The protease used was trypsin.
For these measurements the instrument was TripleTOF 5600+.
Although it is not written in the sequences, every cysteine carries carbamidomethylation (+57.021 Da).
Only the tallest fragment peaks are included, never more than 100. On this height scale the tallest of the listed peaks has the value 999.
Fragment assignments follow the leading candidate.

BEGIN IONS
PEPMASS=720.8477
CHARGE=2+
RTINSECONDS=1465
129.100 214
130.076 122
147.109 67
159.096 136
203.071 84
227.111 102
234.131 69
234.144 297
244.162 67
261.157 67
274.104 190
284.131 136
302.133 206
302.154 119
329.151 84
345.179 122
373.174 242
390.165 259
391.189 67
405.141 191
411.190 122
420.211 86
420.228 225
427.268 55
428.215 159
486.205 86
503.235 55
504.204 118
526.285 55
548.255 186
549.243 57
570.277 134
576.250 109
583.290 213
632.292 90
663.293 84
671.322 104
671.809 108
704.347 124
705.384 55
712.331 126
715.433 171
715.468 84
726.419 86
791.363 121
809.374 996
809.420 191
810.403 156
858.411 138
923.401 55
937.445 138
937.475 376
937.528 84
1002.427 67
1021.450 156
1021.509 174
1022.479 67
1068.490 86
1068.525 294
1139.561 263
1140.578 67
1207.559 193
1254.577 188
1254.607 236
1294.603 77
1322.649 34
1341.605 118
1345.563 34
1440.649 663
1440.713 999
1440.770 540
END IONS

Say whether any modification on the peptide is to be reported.
No modification to report.

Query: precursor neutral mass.
The value is 1439.681 Da, the product of (m/z − 1.00728) and 2.

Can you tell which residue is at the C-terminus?
K, lysine.

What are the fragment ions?
234.14: y2 +SK, 420.23: y3 +W, 583.29: y4 +Y, 712.33: y5 +E, 809.37: y6 +P, 937.48: y7 +K, 1068.53: y8 +M, 1139.56: y9 +A, 570.28: y9(2+), 1254.58: y10 +D, 1341.61: y11 +S, 671.32: y11(2+), 302.13: b3 +VSD, 373.17: b4 +A, 504.20: b5 +M, 858.41: b8 +KPE, 1021.45: b9 +Y, 1207.56: b10 +W, 791.36: y6-18, 486.21: b5-18, 345.18: a4, 274.10: int(SDA), 390.17: int(PEY), 405.14: int(SDAM)

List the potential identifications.
VSDAMKPEYWSK [probable]

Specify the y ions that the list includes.
y2, y3, y4, y5, y6, y7, y8, y9, y10 and y11.